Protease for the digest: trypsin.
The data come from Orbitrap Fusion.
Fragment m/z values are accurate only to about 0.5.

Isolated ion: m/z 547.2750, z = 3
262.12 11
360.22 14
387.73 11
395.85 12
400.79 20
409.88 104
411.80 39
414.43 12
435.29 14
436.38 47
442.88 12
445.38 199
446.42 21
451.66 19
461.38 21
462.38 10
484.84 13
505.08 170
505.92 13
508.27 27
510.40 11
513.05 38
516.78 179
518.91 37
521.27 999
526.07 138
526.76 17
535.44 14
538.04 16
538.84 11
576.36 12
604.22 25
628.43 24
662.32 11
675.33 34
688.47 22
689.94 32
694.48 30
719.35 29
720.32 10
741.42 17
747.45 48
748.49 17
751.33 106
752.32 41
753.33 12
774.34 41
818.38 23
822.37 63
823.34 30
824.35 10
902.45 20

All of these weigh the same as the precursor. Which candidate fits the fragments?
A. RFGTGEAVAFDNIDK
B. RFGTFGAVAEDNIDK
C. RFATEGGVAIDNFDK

Answer: A

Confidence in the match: confident
Ions assigned: b8-H2O^2+ 400.79 | b8^2+ 409.88 | y7^2+ 411.80 | b9^2+ 445.38 | y8^2+ 461.38 | b10^2+ 518.91 | y5 604.22 | b13^2+ 689.94 | b7 719.35 | b7 isotope 720.32 | b14^2+ 747.45 | y6 751.33 | y6 isotope 752.32 | b8 818.38 | y7 822.37 | y7 isotope 823.34